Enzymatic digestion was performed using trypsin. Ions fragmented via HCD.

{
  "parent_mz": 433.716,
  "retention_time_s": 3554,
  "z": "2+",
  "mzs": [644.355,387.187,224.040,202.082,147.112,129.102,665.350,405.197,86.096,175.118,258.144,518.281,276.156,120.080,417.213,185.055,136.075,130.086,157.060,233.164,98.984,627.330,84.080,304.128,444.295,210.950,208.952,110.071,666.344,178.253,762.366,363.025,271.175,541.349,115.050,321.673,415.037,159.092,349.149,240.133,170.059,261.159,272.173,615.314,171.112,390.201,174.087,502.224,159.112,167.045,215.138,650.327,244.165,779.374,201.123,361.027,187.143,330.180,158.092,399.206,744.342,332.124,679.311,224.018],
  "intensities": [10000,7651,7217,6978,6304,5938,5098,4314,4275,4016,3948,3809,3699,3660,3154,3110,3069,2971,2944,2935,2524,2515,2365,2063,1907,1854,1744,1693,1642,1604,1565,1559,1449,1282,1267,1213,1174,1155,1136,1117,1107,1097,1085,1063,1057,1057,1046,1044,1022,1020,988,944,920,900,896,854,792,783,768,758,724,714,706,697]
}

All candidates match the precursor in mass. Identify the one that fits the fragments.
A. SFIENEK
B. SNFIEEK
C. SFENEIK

Best fit: B
Matched b and y ions per candidate: 3 for A, 8 for B and 2 for C.

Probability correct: 99%
Interpreted peaks: y3-H2O at 387.187 | b2 at 202.082 | y1 at 147.112 | y1-H2O at 129.102 | y5 at 665.350 | y3 at 405.197 | imm. L/I at 86.096 | y2-H2O at 258.144 | y4 at 518.281 | y2 at 276.156 | imm. F at 120.080 | b2-NH3 at 185.055 | y1-NH3 at 130.086 | int FI-CO at 233.164 | imm. K-NH3 at 84.080 | y6-NH3 at 762.366 | b3 at 349.149 | int FI at 261.159 | y6²⁺ at 390.201 | a2 at 174.087 | b3-NH3 at 332.124